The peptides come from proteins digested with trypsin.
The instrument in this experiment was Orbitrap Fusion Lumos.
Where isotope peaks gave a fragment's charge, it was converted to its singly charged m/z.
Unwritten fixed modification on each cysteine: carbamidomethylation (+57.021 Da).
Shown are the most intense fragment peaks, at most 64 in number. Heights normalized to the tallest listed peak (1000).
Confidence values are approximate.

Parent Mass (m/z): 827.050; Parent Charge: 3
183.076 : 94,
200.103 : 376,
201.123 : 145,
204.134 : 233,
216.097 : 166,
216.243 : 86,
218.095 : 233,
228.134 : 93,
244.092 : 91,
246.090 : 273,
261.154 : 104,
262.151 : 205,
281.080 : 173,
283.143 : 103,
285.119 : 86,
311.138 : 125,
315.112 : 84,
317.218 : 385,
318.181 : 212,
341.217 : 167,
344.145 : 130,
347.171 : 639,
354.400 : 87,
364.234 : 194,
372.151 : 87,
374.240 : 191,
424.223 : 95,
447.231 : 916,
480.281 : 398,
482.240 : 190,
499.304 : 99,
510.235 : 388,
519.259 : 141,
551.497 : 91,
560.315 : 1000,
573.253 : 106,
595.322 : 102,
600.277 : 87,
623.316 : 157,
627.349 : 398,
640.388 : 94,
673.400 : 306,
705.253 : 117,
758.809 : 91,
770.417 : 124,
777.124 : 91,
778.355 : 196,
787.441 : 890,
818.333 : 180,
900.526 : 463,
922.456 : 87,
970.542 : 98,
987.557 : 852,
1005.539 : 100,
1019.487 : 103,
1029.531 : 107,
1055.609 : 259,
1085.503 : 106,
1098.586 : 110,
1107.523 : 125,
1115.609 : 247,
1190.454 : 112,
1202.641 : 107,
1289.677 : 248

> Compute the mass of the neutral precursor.
The expression (m/z − 1.00728) × 3 evaluates to 2478.128 Da.

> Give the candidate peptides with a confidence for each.
NMSQDEIEDGASSQSLNILGQSR
Reliability: confident

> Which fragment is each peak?
201.123,internal-SL
216.097,internal-SQ
218.095,a2
228.134,internal-LN
244.092,internal-QD
246.090,b2
262.151,y2
315.112,b3-H2O
341.217,internal-LNI
447.231,y4
560.315,y5
673.400,y6
705.253,b6
770.417,y7-NH3
787.441,y7
818.333,b7
900.526,y8
987.557,y9
1098.586,y10-NH3
1115.609,y10
1190.454,b11
1202.641,y11
1289.677,y12

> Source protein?
IMP-specific 5'-nucleotidase 1 (ISN1, Q99312), residues 77 to 99.

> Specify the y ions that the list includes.
y2, y4, y5, y6, y7, y8, y9, y10, y11 and y12.

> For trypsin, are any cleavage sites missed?
No, none.

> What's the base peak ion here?
The signal at m/z 560.315 is annotated y5: the last 5 residues (LGQSR), charge 1+.